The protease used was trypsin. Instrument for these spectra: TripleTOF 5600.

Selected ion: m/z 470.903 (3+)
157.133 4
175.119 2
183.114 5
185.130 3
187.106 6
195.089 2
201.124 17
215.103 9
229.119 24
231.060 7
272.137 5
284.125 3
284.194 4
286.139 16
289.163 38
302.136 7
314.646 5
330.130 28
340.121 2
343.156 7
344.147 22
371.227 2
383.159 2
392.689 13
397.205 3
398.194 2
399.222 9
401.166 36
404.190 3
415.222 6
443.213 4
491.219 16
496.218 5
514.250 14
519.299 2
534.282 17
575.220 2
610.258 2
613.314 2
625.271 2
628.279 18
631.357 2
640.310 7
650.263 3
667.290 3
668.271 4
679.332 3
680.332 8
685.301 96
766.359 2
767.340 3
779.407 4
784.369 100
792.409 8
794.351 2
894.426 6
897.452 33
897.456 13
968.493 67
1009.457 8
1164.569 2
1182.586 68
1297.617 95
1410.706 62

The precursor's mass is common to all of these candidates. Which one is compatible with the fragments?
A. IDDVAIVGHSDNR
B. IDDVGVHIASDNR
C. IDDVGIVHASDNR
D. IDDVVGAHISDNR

Answer: A

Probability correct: 99%
Ions assigned: y1+ at 175.119; y2+ at 289.163; y3+ at 404.190; y4+ at 491.219; y5+ at 628.279; y5++ at 314.646; y6+ at 685.301; y6++ at 343.156; y7+ at 784.369; y7++ at 392.689; y8+ at 897.452; y9+ at 968.493; y10++ at 534.282; y11+ at 1182.586; y12+ at 1297.617; b2+ at 229.119; b3+ at 344.147; b4+ at 443.213; b5+ at 514.250; y2-NH3+ at 272.137; y6-H2O+ at 667.290; y6-NH3+ at 668.271; y7-H2O+ at 766.359; y7-NH3+ at 767.340; y11-H2O+ at 1164.569; y12-H2O++ at 640.310; a2+ at 201.124; a4+ at 415.222; p+ at 1410.706; internal AI-CO at 157.133; internal AI at 185.130; internal DV-CO at 187.106; internal GH at 195.089; internal DV at 215.103; internal DD at 231.060; internal DVA at 286.139; internal DDV at 330.130; internal DVAI at 399.222; internal DDVA at 401.166